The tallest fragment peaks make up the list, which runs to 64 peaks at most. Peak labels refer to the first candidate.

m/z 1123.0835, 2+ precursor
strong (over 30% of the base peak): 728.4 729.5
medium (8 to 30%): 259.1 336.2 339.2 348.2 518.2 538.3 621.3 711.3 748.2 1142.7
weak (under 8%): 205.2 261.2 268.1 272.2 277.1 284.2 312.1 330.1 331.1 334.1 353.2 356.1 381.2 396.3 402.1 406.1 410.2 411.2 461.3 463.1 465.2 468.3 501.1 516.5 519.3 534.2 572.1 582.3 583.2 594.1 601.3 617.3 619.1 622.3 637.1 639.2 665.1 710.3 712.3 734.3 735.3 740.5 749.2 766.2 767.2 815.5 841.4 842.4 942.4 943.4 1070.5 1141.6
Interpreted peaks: [(261.2, "y2"), (348.2, "y3"), (461.3, "y4"), (518.2, "y5"), (728.4, "y7"), (841.4, "y8"), (942.4, "y9"), (1070.5, "y10"), (1141.6, "y11"), (336.2, "b3"), (465.2, "b4"), (594.1, "b5"), (665.1, "b6"), (766.2, "b7"), (330.1, "y3-H2O"), (501.1, "y5-NH3"), (710.3, "y7-H2O"), (711.3, "y7-NH3"), (748.2, "b7-H2O"), (637.1, "a6"), (519.3, "y5 isotope"), (712.3, "y7-NH3 isotope"), (749.2, "b7-H2O isotope"), (767.2, "b7 isotope"), (842.4, "y8 isotope")]
Assignment: MGFEEATPIQAQTIPLGLSNK
Confidence: 0.99
Close rivals: none
PTMs: none; Elemental formula: C99H161N25O32S; Intensity explained: 50%; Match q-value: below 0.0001; Residues the ladder does not order: M1-F3, P8-Q10, P15-L16, N20-K21

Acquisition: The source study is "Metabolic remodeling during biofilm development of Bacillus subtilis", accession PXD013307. Derived from Bacillus subtilis subsp. subtilis NCIB 3610 = ATCC 6051 = DSM 10. Conditions of this sample: strain: NCIB 3610; material: pellicle biofilm cells; time: 28 h. Protease used: trypsin. Tandem mass spectra were obtained by HCD. The fragment scans are low resolution (about ±0.5 m/z).